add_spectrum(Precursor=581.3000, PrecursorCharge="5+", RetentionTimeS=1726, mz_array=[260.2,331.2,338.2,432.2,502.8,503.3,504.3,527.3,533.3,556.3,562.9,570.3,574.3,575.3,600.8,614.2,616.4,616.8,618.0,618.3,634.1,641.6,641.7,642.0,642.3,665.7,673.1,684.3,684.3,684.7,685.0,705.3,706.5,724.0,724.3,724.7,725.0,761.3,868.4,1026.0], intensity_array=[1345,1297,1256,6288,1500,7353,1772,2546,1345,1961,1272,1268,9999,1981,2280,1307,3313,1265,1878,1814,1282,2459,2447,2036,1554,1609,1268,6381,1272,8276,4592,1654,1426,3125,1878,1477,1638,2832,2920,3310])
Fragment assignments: y3 331.2, y4 432.2, y5 503.3, y6 574.3, y7 705.3, b7 761.3, b11^2+ 600.8, b16^3+ 618.0, b17^3+ 642.0, b19^2+ 1026.0, b19^3+ 684.7, y6-H2O 556.3, y5 iso1 504.3, y6 iso1 575.3
Best match: REGGETMKLVVTRHEQAAGFMAATVGR
Assignment confidence: 0.99
Lower-ranked matches: none close
Mods: none | Error: -2.3 ppm | Matched intensity: 50% | Bonds covered: 10 of 26 | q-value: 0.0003 | Precursor neutral mass: 2901.464 Da | Residues the ladder does not order: R1-M7, K8-V11, T12-Q16, A18-G19, V25-R27

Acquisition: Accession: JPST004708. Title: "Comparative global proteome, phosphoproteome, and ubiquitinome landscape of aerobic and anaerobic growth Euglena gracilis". Organism: Euglena gracilis. Conditions of this sample: strain: NIES-48; material: cells; treatment: aerobic; medium: nitrogen-free modified Cramer-Myers medium pH 3.5; extract: K-epsilon-GG ubiquitin remnant peptide enrichment; method: timsTOF HT, 60 min gradient, DDA. The digestion used trypsin. Fragment masses are of low resolution, good to about 0.5 m/z.